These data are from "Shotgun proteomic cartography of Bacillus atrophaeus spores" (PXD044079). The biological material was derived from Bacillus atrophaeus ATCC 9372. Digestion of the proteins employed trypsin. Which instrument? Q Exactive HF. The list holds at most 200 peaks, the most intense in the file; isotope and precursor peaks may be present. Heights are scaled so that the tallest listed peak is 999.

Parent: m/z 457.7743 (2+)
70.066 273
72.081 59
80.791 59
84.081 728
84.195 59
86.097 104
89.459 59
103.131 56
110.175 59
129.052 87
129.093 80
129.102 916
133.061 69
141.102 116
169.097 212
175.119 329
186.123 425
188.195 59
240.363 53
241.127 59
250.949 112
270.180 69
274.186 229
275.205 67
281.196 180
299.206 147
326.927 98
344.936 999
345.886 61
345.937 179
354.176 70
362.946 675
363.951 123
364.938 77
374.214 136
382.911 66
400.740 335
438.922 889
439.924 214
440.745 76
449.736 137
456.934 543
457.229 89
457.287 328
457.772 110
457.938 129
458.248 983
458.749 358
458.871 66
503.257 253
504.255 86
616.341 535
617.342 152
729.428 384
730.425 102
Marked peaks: y1 +R at 175.119 | y3 +AQ at 374.214 | y4 +E at 503.257 | y5 +L at 616.341 | y6 +L at 729.428 | b2 +GK at 186.123 | b3 +L at 299.206 | b2-NH3 at 169.097 | b3-H2O at 281.196 | precursor²⁺ at 457.772 | imm(K-NH3) at 84.081 | imm(L/I) at 86.097 | y4 13C at 504.255 | y5 13C at 617.342 | y6 13C at 730.425
Putative peptide: GKLLEAQR (confident, 99%)
Molecular formula: C39H71N13O12 | Matched intensity: 30% | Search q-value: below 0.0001 | Taxon: Bacillus atrophaeus